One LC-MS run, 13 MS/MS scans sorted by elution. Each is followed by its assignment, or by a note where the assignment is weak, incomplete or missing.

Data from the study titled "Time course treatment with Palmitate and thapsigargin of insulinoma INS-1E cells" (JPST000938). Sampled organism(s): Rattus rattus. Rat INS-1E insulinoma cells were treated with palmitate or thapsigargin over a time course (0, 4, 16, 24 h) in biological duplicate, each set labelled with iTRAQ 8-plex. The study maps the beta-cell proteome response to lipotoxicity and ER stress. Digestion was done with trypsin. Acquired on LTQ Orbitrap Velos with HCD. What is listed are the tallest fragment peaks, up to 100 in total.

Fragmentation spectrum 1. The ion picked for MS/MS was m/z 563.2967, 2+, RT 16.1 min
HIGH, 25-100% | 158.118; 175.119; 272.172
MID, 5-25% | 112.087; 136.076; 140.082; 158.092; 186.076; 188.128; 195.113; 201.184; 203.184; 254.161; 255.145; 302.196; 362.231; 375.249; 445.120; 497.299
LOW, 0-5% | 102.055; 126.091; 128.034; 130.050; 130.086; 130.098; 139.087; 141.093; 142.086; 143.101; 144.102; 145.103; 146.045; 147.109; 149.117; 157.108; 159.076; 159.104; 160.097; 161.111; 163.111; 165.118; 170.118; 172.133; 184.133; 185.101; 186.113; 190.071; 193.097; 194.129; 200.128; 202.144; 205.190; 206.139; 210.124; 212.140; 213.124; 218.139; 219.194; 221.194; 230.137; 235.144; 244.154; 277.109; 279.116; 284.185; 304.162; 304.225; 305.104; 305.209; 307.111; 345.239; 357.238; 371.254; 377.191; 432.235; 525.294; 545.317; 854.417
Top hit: [iTRAQ8plex]-GYVDDPR (prob. 60%) or other (prob. 40%)
Ion assignments: 175.119 y1+, 272.172 y2+, 362.231 b1+, 255.145 y2-NH3+, 158.092 y1-NH3+, 497.299 a2+, 136.076 Imm-Y, 254.161 y2-H2O+, 112.087 Imm-R-NH3, 157.108 y1-H2O+, 525.294 b2+, 854.417 b5+, 305.209 intact tag

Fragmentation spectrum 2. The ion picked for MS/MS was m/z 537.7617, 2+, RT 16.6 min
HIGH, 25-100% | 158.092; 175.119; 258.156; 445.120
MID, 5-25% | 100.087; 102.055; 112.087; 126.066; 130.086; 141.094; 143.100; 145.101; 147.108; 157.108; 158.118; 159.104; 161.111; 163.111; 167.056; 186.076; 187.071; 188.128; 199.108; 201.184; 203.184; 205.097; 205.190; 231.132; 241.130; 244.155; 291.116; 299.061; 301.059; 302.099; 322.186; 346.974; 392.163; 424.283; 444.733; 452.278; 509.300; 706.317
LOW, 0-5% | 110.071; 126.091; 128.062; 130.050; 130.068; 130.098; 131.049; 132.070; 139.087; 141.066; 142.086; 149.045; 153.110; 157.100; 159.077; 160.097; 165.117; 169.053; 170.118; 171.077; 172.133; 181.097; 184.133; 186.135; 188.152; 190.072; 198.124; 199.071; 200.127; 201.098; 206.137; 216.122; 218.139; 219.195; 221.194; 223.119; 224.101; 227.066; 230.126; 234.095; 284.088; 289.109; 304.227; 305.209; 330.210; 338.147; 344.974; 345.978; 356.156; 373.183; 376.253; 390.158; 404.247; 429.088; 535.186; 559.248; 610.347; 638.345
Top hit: no peptide assigned

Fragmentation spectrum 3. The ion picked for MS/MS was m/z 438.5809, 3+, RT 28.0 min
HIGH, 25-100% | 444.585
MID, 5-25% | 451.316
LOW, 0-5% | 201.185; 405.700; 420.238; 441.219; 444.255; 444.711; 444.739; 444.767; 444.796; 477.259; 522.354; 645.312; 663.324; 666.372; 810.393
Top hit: no reliable match

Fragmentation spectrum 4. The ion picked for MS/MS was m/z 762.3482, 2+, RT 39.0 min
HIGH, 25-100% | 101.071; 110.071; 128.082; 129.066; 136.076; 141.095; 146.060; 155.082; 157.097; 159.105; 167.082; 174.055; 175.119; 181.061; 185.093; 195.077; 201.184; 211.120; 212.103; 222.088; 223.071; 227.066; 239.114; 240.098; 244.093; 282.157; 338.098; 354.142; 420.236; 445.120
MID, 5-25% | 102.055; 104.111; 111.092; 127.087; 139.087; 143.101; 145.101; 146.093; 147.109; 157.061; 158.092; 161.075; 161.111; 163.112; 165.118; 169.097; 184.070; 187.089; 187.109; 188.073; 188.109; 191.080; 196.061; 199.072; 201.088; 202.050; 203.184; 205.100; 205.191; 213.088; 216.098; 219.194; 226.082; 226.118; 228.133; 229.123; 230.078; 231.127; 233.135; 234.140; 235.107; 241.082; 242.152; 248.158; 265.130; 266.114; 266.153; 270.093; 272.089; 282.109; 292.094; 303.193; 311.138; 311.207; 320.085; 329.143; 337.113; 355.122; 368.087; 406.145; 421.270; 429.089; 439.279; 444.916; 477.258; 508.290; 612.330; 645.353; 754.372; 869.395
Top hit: unknown

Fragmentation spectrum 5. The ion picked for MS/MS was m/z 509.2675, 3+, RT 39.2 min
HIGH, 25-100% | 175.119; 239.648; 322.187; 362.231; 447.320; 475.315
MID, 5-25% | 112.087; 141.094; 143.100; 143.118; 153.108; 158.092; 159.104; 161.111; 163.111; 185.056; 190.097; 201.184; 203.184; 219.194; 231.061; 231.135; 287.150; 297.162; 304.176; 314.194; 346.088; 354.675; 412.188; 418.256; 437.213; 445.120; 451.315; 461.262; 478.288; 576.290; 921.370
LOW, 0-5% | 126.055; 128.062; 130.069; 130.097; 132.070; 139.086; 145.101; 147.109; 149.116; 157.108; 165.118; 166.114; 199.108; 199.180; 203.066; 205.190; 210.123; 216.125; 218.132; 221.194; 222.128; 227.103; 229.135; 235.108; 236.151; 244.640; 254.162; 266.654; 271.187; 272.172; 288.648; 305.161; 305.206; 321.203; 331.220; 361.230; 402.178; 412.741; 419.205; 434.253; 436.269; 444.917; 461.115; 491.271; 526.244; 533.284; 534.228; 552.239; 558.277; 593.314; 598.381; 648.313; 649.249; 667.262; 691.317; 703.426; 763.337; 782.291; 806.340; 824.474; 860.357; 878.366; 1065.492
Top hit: [iTRAQ8plex]-GIIDDDDFRR (prob. 99%)
Calculated mass: 1524.7839 Da | Mass error: -2.1 ppm | Bond coverage: 8 of 9 | Order not shown by the fragments: I3-D4
Ion assignments: 362.231 b1+, 239.648 y3++, 175.119 y1+, 475.315 b2+, 447.320 a2+, 297.162 y4++, 461.262 y3-NH3+, 354.675 y5++, 112.087 Imm-R-NH3, 314.194 y2-NH3+, 231.135 y3-NH3++, 412.188 y6++, 576.290 y4-NH3+, 158.092 y1-NH3+, 231.061 int. DD, 304.176 int. FR, 478.288 y3+, 346.088 int. DDD, 921.370 y7-NH3+, 157.108 y1-H2O+, 691.317 y5-NH3+, 203.066 int. DD-CO, 806.340 y6-NH3+, 461.115 int. DDDD, 288.648 y4-NH3++, 703.426 b4+, 166.114 y2++, 331.220 y2+, 534.228 int. DDFR, 593.314 y4+, 419.205 int. DFR, 526.244 y8++

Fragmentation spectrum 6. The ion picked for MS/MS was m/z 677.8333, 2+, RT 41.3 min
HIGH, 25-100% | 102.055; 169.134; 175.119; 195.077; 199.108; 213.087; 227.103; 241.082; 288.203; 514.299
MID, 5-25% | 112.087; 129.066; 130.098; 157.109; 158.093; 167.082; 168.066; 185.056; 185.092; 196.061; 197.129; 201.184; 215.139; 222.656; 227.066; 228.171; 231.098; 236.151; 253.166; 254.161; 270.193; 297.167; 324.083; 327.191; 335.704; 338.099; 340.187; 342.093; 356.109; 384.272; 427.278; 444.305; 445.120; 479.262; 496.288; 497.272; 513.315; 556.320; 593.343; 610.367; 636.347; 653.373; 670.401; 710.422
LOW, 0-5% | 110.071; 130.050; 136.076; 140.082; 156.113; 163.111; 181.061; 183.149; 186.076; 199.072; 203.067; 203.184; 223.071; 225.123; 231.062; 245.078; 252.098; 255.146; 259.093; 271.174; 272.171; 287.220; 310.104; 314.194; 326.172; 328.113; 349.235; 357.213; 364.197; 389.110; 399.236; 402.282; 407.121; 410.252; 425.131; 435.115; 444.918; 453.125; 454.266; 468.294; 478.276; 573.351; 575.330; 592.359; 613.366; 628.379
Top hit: unknown

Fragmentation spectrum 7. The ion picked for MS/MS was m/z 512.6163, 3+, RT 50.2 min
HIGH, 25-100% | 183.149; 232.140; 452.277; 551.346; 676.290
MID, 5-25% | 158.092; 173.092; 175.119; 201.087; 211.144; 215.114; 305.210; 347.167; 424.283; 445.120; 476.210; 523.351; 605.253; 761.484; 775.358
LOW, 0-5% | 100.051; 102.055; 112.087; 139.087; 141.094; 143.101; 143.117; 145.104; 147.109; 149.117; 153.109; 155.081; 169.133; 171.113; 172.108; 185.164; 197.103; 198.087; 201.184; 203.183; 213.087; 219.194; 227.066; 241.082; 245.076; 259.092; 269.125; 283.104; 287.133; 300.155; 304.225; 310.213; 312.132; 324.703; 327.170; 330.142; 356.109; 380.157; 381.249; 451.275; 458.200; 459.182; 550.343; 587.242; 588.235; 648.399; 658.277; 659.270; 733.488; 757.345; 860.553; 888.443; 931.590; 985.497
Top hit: [iTRAQ8plex]-FVPIVAEEDGR (prob. 99%)
Calculated mass: 1534.8298 Da | Mass error: -1.8 ppm | Bond coverage: 10 of 10 | Order not shown by the fragments: none
Ion assignments: 452.277 b1+, 551.346 b2+, 232.140 y2+, 676.290 y6+, 183.149 int. PI-CO, 775.358 y7+, 424.283 a1+, 605.253 y5+, 523.351 a2+, 158.092 y1-NH3+, 211.144 int. PI, 761.484 b4+, 347.167 y3+, 476.210 y4+, 175.119 y1+, 201.087 int. AE, 173.092 int. AE-CO, 305.210 intact tag, 215.114 y2-NH3+, 171.113 int. VA, 587.242 y5-H2O+, 888.443 y8+, 860.553 b5+, 143.117 int. VA-CO, 330.142 y3-NH3+, 102.055 Imm-E, 241.082 int. EE-H2O, 112.087 Imm-R-NH3, 648.399 b3+, 310.213 int. VPI, 733.488 a4+, 985.497 y9+, 458.200 y4-H2O+, 931.590 b6+, 300.155 int. VAE, 227.066 int. ED-H2O, 459.182 y4-NH3+, 259.092 int. EE, 659.270 y6-NH3+, 658.277 y6-H2O+, 245.076 int. ED, 757.345 y7-H2O+, 381.249 int. PIVA

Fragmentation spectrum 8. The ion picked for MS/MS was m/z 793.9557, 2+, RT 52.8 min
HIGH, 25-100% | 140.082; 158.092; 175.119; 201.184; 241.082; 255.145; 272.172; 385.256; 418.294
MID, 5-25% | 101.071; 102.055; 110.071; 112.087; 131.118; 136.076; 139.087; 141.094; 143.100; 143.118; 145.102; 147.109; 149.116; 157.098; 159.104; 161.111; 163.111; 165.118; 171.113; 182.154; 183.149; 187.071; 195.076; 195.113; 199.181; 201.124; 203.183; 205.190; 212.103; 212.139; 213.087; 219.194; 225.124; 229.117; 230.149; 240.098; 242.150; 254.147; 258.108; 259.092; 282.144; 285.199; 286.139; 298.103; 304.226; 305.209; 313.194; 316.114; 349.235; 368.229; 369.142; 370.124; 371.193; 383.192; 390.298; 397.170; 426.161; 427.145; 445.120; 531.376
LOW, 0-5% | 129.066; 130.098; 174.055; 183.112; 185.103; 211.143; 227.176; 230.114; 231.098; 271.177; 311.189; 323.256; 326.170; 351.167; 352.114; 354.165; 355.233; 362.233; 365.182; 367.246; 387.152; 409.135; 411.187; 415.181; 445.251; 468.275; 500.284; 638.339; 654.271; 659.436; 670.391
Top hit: [iTRAQ8plex]-ILQEEGIDLPR (prob. 99%)
Calculated mass: 1585.8982 Da | Mass error: -0.9 ppm | Bond coverage: 8 of 10 | Order not shown by the fragments: G6-I7
Ion assignments: 175.119 y1+, 255.145 y2-NH3+, 385.256 y3+, 272.172 y2+, 418.294 b1+, 158.092 y1-NH3+, 286.139 int. GID, 112.087 Imm-R-NH3, 101.071 Imm-Q, 305.209 intact tag, 102.055 Imm-E, 390.298 a1+, 368.229 y3-NH3+, 371.193 int. LQE, 531.376 b2+, 316.114 int. EEG, 298.103 int. EEG-H2O, 369.142 int. QEE-H2O, 387.152 int. QEE, 670.391 y6+, 500.284 y4+, 326.170 int. DLP, 659.436 b3+, 415.181 int. EGID, 367.246 y3-H2O+

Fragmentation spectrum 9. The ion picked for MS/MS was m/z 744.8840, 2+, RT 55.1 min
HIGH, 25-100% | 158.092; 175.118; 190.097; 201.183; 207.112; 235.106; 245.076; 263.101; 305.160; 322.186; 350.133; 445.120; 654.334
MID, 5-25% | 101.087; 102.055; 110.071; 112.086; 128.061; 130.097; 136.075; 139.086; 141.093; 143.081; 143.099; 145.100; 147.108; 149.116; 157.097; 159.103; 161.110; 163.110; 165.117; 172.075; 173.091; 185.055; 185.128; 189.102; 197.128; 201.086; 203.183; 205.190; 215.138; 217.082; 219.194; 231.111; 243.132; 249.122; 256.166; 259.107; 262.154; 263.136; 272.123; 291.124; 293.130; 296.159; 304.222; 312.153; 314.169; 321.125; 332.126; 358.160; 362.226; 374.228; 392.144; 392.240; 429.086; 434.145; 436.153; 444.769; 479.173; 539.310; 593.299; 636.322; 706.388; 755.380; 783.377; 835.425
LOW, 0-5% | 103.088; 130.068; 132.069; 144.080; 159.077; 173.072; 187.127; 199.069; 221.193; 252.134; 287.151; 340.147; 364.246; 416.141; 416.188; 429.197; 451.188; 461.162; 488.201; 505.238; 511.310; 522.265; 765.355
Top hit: [iTRAQ8plex]-SFDEIAAEFR (prob. 99%)
Calculated mass: 1487.7563 Da | Mass error: -1.9 ppm | Bond coverage: 8 of 9 | Order not shown by the fragments: A7-E8
Ion assignments: 175.118 y1+, 322.186 y2+, 158.092 y1-NH3+, 305.160 y2-NH3+, 654.334 b3+, 112.086 Imm-R-NH3, 102.055 Imm-E, 783.377 b4+, 392.240 b1+, 392.144 int. FDE, 272.123 int. AAE, 358.160 int. DEI, 296.159 int. EIA-H2O, 314.169 int. EIA, 755.380 a4+, 835.425 y7+, 636.322 b3-H2O+, 593.299 y5+, 256.166 int. IAA, 706.388 y6+, 539.310 b2+, 364.246 a1+, 505.238 y4-NH3+, 511.310 a2+, 522.265 y4+, 340.147 int. DEI-H2O, 429.197 int. DEIA

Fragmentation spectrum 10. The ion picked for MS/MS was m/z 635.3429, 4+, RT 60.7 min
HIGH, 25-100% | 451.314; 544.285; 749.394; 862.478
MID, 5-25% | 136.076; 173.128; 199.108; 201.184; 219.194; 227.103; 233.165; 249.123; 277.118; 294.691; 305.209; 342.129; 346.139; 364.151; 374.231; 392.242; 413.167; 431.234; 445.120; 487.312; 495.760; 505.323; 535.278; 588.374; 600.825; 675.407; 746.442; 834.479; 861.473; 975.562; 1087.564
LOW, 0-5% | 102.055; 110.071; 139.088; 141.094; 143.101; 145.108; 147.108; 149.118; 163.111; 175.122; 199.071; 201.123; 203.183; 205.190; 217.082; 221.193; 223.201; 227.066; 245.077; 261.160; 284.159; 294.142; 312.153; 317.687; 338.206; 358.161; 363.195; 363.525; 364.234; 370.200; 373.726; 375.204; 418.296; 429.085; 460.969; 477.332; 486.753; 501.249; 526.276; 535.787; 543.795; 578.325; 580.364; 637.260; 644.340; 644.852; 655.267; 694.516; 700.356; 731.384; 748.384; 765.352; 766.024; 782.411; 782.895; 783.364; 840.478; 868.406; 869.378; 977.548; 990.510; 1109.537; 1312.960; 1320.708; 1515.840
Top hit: [iTRAQ8plex]-SLEDLIFESLPEDASHK[iTRAQ8plex] (prob. 99%)
Calculated mass: 2537.3475 Da | Mass error: -2.0 ppm | Bond coverage: 14 of 16 | Order not shown by the fragments: E3-D4, F7-E8
Ion assignments: 749.394 b4+, 544.285 y7++, 862.478 b5+, 451.314 y1+, 975.562 b6+, 1087.564 y7+, 346.139 int. FES-H2O, 277.118 int. FE, 342.129 int. PED, 588.374 y2+, 249.123 int. FE-CO, 431.234 y5++, 675.407 y3+, 364.151 int. FES, 505.323 b2+, 392.242 b1+, 173.128 int. SL-CO, 861.473 y5+, 294.691 y2++, 227.103 int. PE, 495.760 y6++, 535.278 y7-H2O++, 487.312 b2-H2O+, 746.442 y4+, 834.479 a5+, 233.165 int. IF-CO, 413.167 int. PEDA, 305.209 intact tag, 199.108 int. PE-CO, 600.825 y8++, 373.726 y4++, 201.123 int. SL, 199.071 int. ES-H2O, 731.384 b4-H2O+, 338.206 y3++, 102.055 Imm-E, 990.510 y6+, 363.195 y7+++, 110.071 Imm-H, 637.260 int. PEDASH, 535.787 y7-H2O++ isotope, 227.066 int. ED-H2O, 644.852 y9++ isotope, 486.753 y6-H2O++, 363.525 y7+++ isotope, 1320.708 b9-H2O+, 644.340 y9++, 261.160 int. IF, 245.077 int. ED, 358.161 int. LED, 217.082 int. ES, 700.356 y10-NH3++, 477.332 a2+

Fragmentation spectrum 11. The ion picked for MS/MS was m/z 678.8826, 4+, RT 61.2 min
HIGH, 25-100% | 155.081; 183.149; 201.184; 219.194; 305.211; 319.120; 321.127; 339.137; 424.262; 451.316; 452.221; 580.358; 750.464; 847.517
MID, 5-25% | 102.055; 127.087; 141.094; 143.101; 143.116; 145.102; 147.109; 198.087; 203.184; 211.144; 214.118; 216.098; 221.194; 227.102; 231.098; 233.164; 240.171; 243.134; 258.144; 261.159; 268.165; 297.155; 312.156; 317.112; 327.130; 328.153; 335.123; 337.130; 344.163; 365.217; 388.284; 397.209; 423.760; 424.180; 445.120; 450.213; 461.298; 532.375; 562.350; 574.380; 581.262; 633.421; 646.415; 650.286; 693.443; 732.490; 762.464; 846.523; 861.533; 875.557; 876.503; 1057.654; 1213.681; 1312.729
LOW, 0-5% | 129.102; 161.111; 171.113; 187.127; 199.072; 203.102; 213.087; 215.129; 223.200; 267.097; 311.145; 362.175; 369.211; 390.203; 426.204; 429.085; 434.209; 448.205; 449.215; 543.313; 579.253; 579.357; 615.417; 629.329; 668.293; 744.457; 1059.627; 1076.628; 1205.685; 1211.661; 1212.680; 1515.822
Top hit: no confident match

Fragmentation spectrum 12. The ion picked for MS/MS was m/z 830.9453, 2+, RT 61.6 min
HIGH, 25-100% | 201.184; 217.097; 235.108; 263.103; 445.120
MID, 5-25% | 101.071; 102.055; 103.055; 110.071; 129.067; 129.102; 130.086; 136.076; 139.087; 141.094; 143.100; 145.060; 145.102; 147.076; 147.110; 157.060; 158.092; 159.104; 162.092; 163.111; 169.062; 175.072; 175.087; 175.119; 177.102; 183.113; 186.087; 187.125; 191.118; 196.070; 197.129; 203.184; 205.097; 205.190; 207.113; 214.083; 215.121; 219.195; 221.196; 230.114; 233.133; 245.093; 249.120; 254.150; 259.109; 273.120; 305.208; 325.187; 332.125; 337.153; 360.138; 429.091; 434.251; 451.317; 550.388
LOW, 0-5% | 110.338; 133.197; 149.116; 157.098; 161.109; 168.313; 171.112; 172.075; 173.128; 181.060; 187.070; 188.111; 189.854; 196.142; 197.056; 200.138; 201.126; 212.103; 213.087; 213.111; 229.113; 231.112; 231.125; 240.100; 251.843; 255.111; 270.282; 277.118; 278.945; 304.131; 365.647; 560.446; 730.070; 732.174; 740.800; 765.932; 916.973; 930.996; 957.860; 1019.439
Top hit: unidentified

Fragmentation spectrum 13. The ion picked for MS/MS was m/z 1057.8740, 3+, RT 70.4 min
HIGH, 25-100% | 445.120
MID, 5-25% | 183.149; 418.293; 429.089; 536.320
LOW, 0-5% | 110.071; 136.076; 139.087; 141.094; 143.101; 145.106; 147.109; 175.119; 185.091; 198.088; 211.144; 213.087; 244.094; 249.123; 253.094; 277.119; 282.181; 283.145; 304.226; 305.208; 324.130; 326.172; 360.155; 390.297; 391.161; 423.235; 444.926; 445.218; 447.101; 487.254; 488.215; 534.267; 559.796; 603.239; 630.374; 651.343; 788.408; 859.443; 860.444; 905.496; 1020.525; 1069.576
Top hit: [iTRAQ8plex]-LPDFQDPIFEYFNTAPLAHDLTFR (prob. 90%)
Calculated mass: 3170.6020 Da | Mass error: -0.6 ppm | Bond coverage: 11 of 23 | Order not shown by the fragments: P2-D3, F4-Q5, P7-A15, P16-L17, T22-F23
Ion assignments: 418.293 b1+, 536.320 y4+, 603.239 int. PDFQD, 136.076 Imm-Y, 1020.525 b6+, 630.374 b3+, 1069.576 y9+, 390.297 a1+, 305.208 intact tag, 175.119 y1+, 110.071 Imm-H, 651.343 y5+, 534.267 int. PLAHD, 488.215 int. PDFQ, 788.408 y6+, 324.130 int. AHD, 391.161 int. DFQ, 487.254 int. PIFE, 326.172 y5++, 282.181 int. APL, 423.235 y3+, 905.496 b5+, 859.443 y7+, 360.155 int. PDF